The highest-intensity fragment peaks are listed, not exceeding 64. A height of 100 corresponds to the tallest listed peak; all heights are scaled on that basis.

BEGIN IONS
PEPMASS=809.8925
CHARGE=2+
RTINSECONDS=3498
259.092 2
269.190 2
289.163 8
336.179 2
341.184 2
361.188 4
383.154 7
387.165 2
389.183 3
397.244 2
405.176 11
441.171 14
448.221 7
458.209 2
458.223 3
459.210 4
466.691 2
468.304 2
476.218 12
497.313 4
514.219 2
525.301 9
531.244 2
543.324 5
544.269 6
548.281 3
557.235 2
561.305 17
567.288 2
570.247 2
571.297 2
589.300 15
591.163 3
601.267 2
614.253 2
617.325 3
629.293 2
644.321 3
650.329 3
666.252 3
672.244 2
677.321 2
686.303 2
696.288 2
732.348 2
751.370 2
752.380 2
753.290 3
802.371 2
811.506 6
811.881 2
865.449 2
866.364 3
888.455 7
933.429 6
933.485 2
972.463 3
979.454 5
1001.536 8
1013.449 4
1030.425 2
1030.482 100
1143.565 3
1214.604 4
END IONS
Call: SLGM[Oxidation]AIPSNDEEAIR
Confidence: highly likely, 90%
Modified residues: oxidation on M4 | Elemental formula: C66H111N19O26S | Calculated mass: 1617.7668 Da | Backbone bonds with an ion: 6 of 14 | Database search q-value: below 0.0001 | Source protein: Calcium-transporting ATPase 1 (pmr1, O59868) | Observed mass: 1617.770 Da | Order not shown by the fragments: S1-M4, S8-N9, E11-R15
Peak annotations: 259.09 (internal EE); 341.18 (b4-CH4SO+); 387.17 (b4-H2O+); 389.18 (internal LGM[Oxidation]A); 405.18 (b4+); 448.22 (a5+); 458.21 (b5-H2O+); 476.22 (b5+); 525.30 (b6-CH4SO+); 561.31 (a6+); 571.30 (b6-H2O+); 589.30 (b6+); 617.33 (y5+); 672.24 (internal PSNDEE); 732.35 (y6+); 933.43 (y8+); 1013.45 (y9-NH3+); 1030.48 (y9+); 1143.57 (y10+); 1214.60 (y11+)

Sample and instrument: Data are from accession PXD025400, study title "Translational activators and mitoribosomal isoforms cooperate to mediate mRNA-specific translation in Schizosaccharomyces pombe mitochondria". This sample is of Schizosaccharomyces pombe 927 origin. Sample conditions: material: mitochondria; extract: anti-cMyc immunoprecipitate. Proteins were subjected to digestion with trypsin. Data acquired on timsTOF Pro.